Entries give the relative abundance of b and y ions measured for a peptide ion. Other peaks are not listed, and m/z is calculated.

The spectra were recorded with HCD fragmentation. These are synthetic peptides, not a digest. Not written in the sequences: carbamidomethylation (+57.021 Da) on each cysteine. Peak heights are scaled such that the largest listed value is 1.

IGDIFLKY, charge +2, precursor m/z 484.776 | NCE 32
mass=171.113 | ab=0.27 | ann=b2
mass=182.081 | ab=0.23 | ann=y1
mass=286.140 | ab=1.00 | ann=b3
mass=310.176 | ab=0.92 | ann=y2
mass=399.224 | ab=0.10 | ann=b4
mass=423.260 | ab=0.29 | ann=y3
mass=546.292 | ab=0.42 | ann=b5
mass=570.329 | ab=0.33 | ann=y4
mass=659.376 | ab=0.02 | ann=b6
mass=683.413 | ab=0.17 | ann=y5
mass=798.440 | ab=0.16 | ann=y6
mass=855.461 | ab=0.79 | ann=y7

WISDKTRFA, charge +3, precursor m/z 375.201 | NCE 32
mass=237.123 | ab=0.06 | ann=y2
mass=311.687 | ab=0.10 | ann=y5++
mass=369.201 | ab=0.14 | ann=y6++
mass=393.224 | ab=0.22 | ann=y3
mass=412.717 | ab=0.44 | ann=y7++
mass=469.259 | ab=0.09 | ann=y8++
mass=494.272 | ab=1.00 | ann=y4
mass=622.367 | ab=0.47 | ann=y5
mass=737.394 | ab=0.24 | ann=y6
mass=824.426 | ab=0.49 | ann=y7

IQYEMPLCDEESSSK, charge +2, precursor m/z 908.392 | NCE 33
mass=147.113 | ab=0.02 | ann=y1
mass=234.145 | ab=0.03 | ann=y2
mass=242.150 | ab=0.73 | ann=b2
mass=321.177 | ab=0.04 | ann=y3
mass=405.213 | ab=0.16 | ann=b3
mass=408.209 | ab=0.09 | ann=y4
mass=534.256 | ab=0.13 | ann=b4
mass=537.251 | ab=0.08 | ann=y5
mass=576.248 | ab=0.11 | ann=y10++
mass=641.768 | ab=0.06 | ann=y11++
mass=665.296 | ab=0.02 | ann=b5
mass=666.294 | ab=0.10 | ann=y6
mass=781.321 | ab=0.08 | ann=y7
mass=941.352 | ab=0.16 | ann=y8
mass=1054.436 | ab=0.06 | ann=y9
mass=1151.489 | ab=1.00 | ann=y10
mass=1282.529 | ab=0.25 | ann=y11
mass=1411.572 | ab=0.10 | ann=y12
mass=1574.635 | ab=0.25 | ann=y13

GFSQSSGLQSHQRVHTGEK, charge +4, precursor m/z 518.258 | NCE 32
mass=147.113 | ab=0.07 | ann=y1
mass=205.097 | ab=0.25 | ann=b2
mass=292.129 | ab=0.04 | ann=b3
mass=333.177 | ab=0.04 | ann=y3
mass=434.225 | ab=0.09 | ann=y4
mass=473.920 | ab=0.03 | ann=y12+++
mass=477.759 | ab=0.04 | ann=y8++
mass=492.927 | ab=0.13 | ann=y13+++
mass=521.938 | ab=0.19 | ann=y14+++
mass=546.289 | ab=0.09 | ann=y9++
mass=550.948 | ab=0.27 | ann=y15+++
mass=571.283 | ab=0.05 | ann=y5
mass=589.805 | ab=0.29 | ann=y10++
mass=593.635 | ab=0.01 | ann=y16+++
mass=598.959 | ab=0.01 | ann=b17+++
mass=622.645 | ab=0.04 | ann=y17+++
mass=653.834 | ab=0.27 | ann=y11++
mass=710.376 | ab=0.08 | ann=y12++
mass=738.887 | ab=0.39 | ann=y13++
mass=782.403 | ab=0.36 | ann=y14++
mass=825.919 | ab=1.00 | ann=y15++
mass=954.512 | ab=0.01 | ann=y8

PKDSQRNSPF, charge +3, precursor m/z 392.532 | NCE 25
mass=166.086 | ab=0.06 | ann=y1
mass=226.155 | ab=0.03 | ann=b2
mass=263.139 | ab=0.16 | ann=y2
mass=356.690 | ab=0.01 | ann=b6++
mass=413.712 | ab=0.07 | ann=b7++
mass=457.228 | ab=1.00 | ann=b8++
mass=505.754 | ab=0.13 | ann=b9++
mass=539.767 | ab=0.02 | ann=y9++
mass=620.315 | ab=0.01 | ann=y5

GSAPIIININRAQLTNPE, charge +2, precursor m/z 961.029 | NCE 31
mass=148.060 | ab=0.02 | ann=y1
mass=216.098 | ab=0.02 | ann=b3
mass=245.113 | ab=1.00 | ann=y2
mass=313.151 | ab=0.08 | ann=b4
mass=359.156 | ab=0.11 | ann=y3
mass=426.235 | ab=0.08 | ann=b5
mass=460.204 | ab=0.01 | ann=y4
mass=539.319 | ab=0.06 | ann=b6
mass=573.288 | ab=0.02 | ann=y5
mass=652.403 | ab=0.02 | ann=b7
mass=674.888 | ab=0.02 | ann=b13++
mass=731.430 | ab=0.02 | ann=b14++
mass=928.485 | ab=0.02 | ann=y8
mass=1042.528 | ab=0.06 | ann=y9
mass=1149.674 | ab=0.02 | ann=b11
mass=1155.612 | ab=0.03 | ann=y10
mass=1220.711 | ab=0.02 | ann=b12
mass=1269.655 | ab=0.13 | ann=y11
mass=1348.770 | ab=0.06 | ann=b13
mass=1382.739 | ab=0.12 | ann=y12
mass=1461.854 | ab=0.06 | ann=b14
mass=1495.823 | ab=0.06 | ann=y13
mass=1562.901 | ab=0.03 | ann=b15
mass=1676.944 | ab=0.07 | ann=b16

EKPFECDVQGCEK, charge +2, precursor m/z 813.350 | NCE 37
mass=147.113 | ab=0.17 | ann=y1
mass=258.145 | ab=0.32 | ann=b2
mass=276.155 | ab=0.16 | ann=y2
mass=355.198 | ab=0.05 | ann=b3
mass=436.186 | ab=0.31 | ann=y3
mass=493.208 | ab=1.00 | ann=y4
mass=502.266 | ab=0.04 | ann=b4
mass=621.266 | ab=0.52 | ann=y5
mass=675.776 | ab=0.03 | ann=b11++
mass=684.782 | ab=0.25 | ann=y11++
mass=720.334 | ab=0.62 | ann=y6
mass=748.829 | ab=0.02 | ann=y12++
mass=835.361 | ab=0.33 | ann=y7
mass=995.392 | ab=0.56 | ann=y8
mass=1005.435 | ab=0.03 | ann=b8
mass=1124.435 | ab=0.66 | ann=y9
mass=1190.515 | ab=0.02 | ann=b10
mass=1271.503 | ab=0.52 | ann=y10
mass=1350.545 | ab=0.04 | ann=b11
mass=1368.556 | ab=0.44 | ann=y11

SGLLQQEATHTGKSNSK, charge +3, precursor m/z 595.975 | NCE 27
mass=145.061 | ab=0.04 | ann=b2
mass=147.113 | ab=0.01 | ann=y1
mass=234.145 | ab=0.01 | ann=y2
mass=258.145 | ab=0.68 | ann=b3
mass=361.196 | ab=0.02 | ann=y7++
mass=371.229 | ab=0.16 | ann=b4
mass=429.725 | ab=0.03 | ann=y8++
mass=435.220 | ab=0.02 | ann=y4
mass=480.249 | ab=0.04 | ann=y9++
mass=499.287 | ab=0.05 | ann=b5
mass=515.767 | ab=0.10 | ann=y10++
mass=580.289 | ab=0.22 | ann=y11++
mass=620.336 | ab=0.04 | ann=y6
mass=644.318 | ab=0.55 | ann=y12++
mass=708.347 | ab=0.99 | ann=y13++
mass=721.384 | ab=0.06 | ann=y7
mass=756.389 | ab=0.10 | ann=b7
mass=764.889 | ab=1.00 | ann=y14++
mass=820.405 | ab=0.01 | ann=b16++
mass=821.431 | ab=0.10 | ann=y15++
mass=849.942 | ab=0.04 | ann=y16++
mass=858.443 | ab=0.02 | ann=y8
mass=959.490 | ab=0.02 | ann=y9
mass=1030.528 | ab=0.02 | ann=y10

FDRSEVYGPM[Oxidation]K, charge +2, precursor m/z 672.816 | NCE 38
mass=147.113 | ab=0.28 | ann=y1
mass=263.103 | ab=0.05 | ann=b2
mass=294.148 | ab=0.09 | ann=y2
mass=318.143 | ab=0.03 | ann=b5++
mass=367.677 | ab=0.01 | ann=b6++
mass=391.201 | ab=0.17 | ann=y3
mass=419.204 | ab=0.12 | ann=b3
mass=420.202 | ab=0.01 | ann=y7++
mass=448.222 | ab=0.11 | ann=y4
mass=449.209 | ab=0.02 | ann=b7++
mass=463.718 | ab=0.05 | ann=y8++
mass=477.719 | ab=0.04 | ann=b8++
mass=506.236 | ab=0.04 | ann=b4
mass=526.246 | ab=0.01 | ann=b9++
mass=541.769 | ab=0.02 | ann=y9++
mass=611.286 | ab=0.04 | ann=y5
mass=635.278 | ab=0.52 | ann=b5
mass=734.347 | ab=0.39 | ann=b6
mass=897.410 | ab=0.27 | ann=b7
mass=926.429 | ab=0.29 | ann=y8
mass=954.432 | ab=1.00 | ann=b8
mass=1051.484 | ab=0.03 | ann=b9

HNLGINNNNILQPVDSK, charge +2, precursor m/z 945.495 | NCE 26
mass=147.113 | ab=0.02 | ann=y1
mass=234.145 | ab=0.26 | ann=y2
mass=252.109 | ab=0.28 | ann=b2
mass=349.172 | ab=0.14 | ann=y3
mass=365.193 | ab=0.10 | ann=b3
mass=422.215 | ab=0.04 | ann=b4
mass=448.240 | ab=0.02 | ann=y4
mass=535.299 | ab=0.12 | ann=b5
mass=545.293 | ab=1.00 | ann=y5
mass=552.781 | ab=0.02 | ann=b10++
mass=649.342 | ab=0.04 | ann=b6
mass=673.352 | ab=0.14 | ann=y6
mass=763.385 | ab=0.03 | ann=b7
mass=786.436 | ab=0.12 | ann=y7
mass=876.966 | ab=0.05 | ann=y16++
mass=899.520 | ab=0.02 | ann=y8
mass=991.470 | ab=0.04 | ann=b9
mass=1013.563 | ab=0.02 | ann=y9
mass=1104.554 | ab=0.10 | ann=b10
mass=1127.605 | ab=0.02 | ann=y10
mass=1217.639 | ab=0.14 | ann=b11
mass=1241.648 | ab=0.02 | ann=y11
mass=1345.697 | ab=0.37 | ann=b12
mass=1355.691 | ab=0.07 | ann=y12
mass=1468.775 | ab=0.01 | ann=y13
mass=1525.797 | ab=0.05 | ann=y14
mass=1541.818 | ab=0.03 | ann=b14
mass=1638.881 | ab=0.05 | ann=y15
mass=1656.845 | ab=0.04 | ann=b15

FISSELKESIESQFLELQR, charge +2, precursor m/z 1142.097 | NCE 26
mass=175.119 | ab=0.29 | ann=y1
mass=303.178 | ab=0.08 | ann=y2
mass=416.262 | ab=0.44 | ann=y3
mass=545.304 | ab=0.46 | ann=y4
mass=564.266 | ab=0.41 | ann=b5
mass=658.388 | ab=0.23 | ann=y5
mass=677.350 | ab=0.34 | ann=b6
mass=803.925 | ab=0.19 | ann=y13++
mass=805.445 | ab=0.64 | ann=b7
mass=860.467 | ab=0.38 | ann=y14++
mass=924.989 | ab=0.06 | ann=y15++
mass=933.515 | ab=0.11 | ann=y7
mass=934.488 | ab=0.80 | ann=b8
mass=968.505 | ab=0.33 | ann=y16++
mass=1012.021 | ab=0.85 | ann=y17++
mass=1020.547 | ab=0.82 | ann=y8
mass=1134.604 | ab=0.24 | ann=b10
mass=1149.590 | ab=0.76 | ann=y9
mass=1262.674 | ab=0.38 | ann=y10
mass=1263.647 | ab=0.55 | ann=b11
mass=1349.706 | ab=0.76 | ann=y11
mass=1478.737 | ab=1.00 | ann=b13
mass=1606.844 | ab=0.28 | ann=y13
mass=1625.806 | ab=0.08 | ann=b14